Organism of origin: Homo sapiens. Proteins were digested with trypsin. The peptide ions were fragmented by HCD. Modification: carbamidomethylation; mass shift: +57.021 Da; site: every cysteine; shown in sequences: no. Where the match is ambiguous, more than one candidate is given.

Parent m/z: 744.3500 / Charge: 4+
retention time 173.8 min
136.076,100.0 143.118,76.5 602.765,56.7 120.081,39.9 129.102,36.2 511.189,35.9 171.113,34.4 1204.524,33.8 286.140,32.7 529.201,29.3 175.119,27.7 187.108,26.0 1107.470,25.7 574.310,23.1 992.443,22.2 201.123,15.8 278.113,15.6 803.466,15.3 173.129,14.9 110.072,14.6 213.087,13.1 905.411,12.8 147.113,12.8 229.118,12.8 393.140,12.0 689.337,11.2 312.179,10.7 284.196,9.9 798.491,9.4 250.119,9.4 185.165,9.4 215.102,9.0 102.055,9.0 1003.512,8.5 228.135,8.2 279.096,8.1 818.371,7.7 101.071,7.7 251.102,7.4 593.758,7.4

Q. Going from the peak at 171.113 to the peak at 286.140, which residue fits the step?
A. Gap 115.027: aspartate (D), residue mass 115.027.

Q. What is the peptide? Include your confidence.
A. GLDVEDVKFVINYDYPN(deam)SSEDYVHR (confidence 0.99)

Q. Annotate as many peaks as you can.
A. immonium E at 102.055; immonium H at 110.072; immonium F at 120.081; immonium Y at 136.076; a2+ at 143.118; b2+ at 171.113; y1+ at 175.119; internal DV-CO at 187.108; internal LD-CO at 201.123; internal PN(deam) at 213.087; internal DV at 215.102; internal IN at 228.135; internal LD at 229.118; internal NY-CO at 250.119; internal YD-CO at 251.102; internal NY at 278.113; internal YD at 279.096; b3+ at 286.140; y2+ at 312.179; internal NYD at 393.140; y4+ at 574.310; y10-H2O++ at 593.758; y10++ at 602.765; y5+ at 689.337; y6+ at 818.371; y7+ at 905.411; y8+ at 992.443; b9+ at 1003.512; y9+ at 1107.470; y10+ at 1204.524

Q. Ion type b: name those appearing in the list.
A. b2, b3 and b9.

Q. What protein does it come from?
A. Probable ATP-dependent RNA helicase DDX17 (DDX17, Q92841), residues 481 to 505.